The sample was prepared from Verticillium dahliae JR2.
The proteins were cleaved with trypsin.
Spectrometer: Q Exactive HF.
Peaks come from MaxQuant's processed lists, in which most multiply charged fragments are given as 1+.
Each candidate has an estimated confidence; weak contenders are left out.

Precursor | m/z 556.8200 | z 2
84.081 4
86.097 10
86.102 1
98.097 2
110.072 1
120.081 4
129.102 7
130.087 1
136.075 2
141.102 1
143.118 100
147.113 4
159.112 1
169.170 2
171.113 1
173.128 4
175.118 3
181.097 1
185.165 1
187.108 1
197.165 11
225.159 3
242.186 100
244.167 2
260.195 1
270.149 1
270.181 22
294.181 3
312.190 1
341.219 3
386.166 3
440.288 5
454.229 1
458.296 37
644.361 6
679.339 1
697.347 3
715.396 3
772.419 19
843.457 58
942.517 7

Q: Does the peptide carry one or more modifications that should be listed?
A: Reportable modification: yes; carbamidomethylation on the N-terminus.

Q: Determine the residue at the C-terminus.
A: The residue is lysine (K).

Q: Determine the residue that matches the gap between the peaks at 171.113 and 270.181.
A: They sit 99.068 apart, and that matches valine (V) (residue mass 99.068).

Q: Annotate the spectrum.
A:
mz,ion
242.186,a2+
143.118,a1+
843.457,y9+
458.296,y4+
270.181,b2+
772.419,y8+
86.097,imm L/I
942.517,y10+
129.102,y1-H2O+
644.361,y6+
440.288,y4-H2O+
84.081,imm K-NH3
147.113,y1+
341.219,b3+
715.396,y7+
294.181,int. PTL-H2O
260.195,y2+
171.113,b1+
312.190,int. PTL
130.087,y1-NH3+

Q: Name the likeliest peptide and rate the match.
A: [Carbamidomethyl]-LVAGAGEPTLK
Estimated confidence: good
Runners-up: none found

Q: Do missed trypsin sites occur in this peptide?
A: None were missed.